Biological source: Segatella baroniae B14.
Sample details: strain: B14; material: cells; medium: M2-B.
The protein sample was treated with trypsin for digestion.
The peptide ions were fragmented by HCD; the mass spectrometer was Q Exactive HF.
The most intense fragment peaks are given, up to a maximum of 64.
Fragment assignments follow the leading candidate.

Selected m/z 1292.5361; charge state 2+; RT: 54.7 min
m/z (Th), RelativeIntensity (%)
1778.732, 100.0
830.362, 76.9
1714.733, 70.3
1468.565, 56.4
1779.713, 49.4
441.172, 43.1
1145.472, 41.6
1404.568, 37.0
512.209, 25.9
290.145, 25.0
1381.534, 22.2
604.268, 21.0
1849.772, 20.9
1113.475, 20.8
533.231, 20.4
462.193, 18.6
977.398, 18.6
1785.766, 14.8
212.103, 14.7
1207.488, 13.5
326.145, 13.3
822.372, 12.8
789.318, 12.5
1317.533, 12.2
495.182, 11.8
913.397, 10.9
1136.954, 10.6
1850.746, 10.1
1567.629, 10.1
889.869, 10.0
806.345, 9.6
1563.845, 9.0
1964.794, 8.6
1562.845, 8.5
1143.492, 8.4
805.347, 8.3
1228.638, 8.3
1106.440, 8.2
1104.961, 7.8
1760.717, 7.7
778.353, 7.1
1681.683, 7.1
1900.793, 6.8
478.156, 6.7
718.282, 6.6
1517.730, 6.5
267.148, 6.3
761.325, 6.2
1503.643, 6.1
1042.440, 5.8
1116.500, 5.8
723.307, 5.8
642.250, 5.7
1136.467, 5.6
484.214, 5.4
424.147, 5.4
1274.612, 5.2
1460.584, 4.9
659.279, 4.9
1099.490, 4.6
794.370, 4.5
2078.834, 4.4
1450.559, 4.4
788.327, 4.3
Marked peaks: 290.145 y_2+ +DR; 462.193 y_4+ +GD; 533.231 y_5+ +A; 604.268 y_6+ +A; 830.362 y_8+ +PE; 977.398 y_9+ +M[+15.9949]; 1106.440 y_10+ +E; 1207.488 y_11+ +T; 1381.534 y_12+ +C[+71.0371]; 1468.565 y_13+ +S; 1567.629 y_14+ +V; 1681.683 y_15+ +N; 1778.732 y_16+ +P; 889.869 y_16++; 1849.772 y_17+ +A; 1964.794 y_18+ +D; 2078.834 y_19+ +N; 1145.472 y_21++ +PN; 806.345 b_7+; 1116.500 b_10+ +PNV; 913.397 y_9-CH4SO+; 1042.440 y_10-CH4SO+; 1143.492 y_11-CH4SO+; 1317.533 y_12-CH4SO+; 1404.568 y_13-CH4SO+; 1450.559 y_13-H2O+; 1503.643 y_14-CH4SO+; 1714.733 y_16-CH4SO+; 1760.717 y_16-H2O+; 1785.766 y_17-CH4SO+; 1900.793 y_18-CH4SO+; 1113.475 y_21-CH4SO++; 1136.467 y_21-H2O++; 1136.954 y_21-NH3++; 718.282 b_6-NH3+; 789.318 b_7-NH3+; 1099.490 b_10-NH3+; 267.148 a_2+; 778.353 a_7+; 212.103 PN internal; 326.145 PNN internal; 441.172 PNND internal; 512.209 PNNDA internal
Rank 1: FFPNNDAPNVSC[+71.0371]TEM[+15.9949]PEAAGDDR
Confidence in the match: fairly confident, 90%
Other contenders: none
Molecular formula: C107H158N30O41S2; Theoretical neutral mass: 2583.0642 Da; Error: -2.5 ppm; Bond coverage: 17 of 22; Source protein: Outer membrane protein (PBR_0331, D8DXY2); Measured neutral mass: 2583.058 Da; Residues the ladder does not order: P3-N4, P16-E17, G20-D21, D22-R23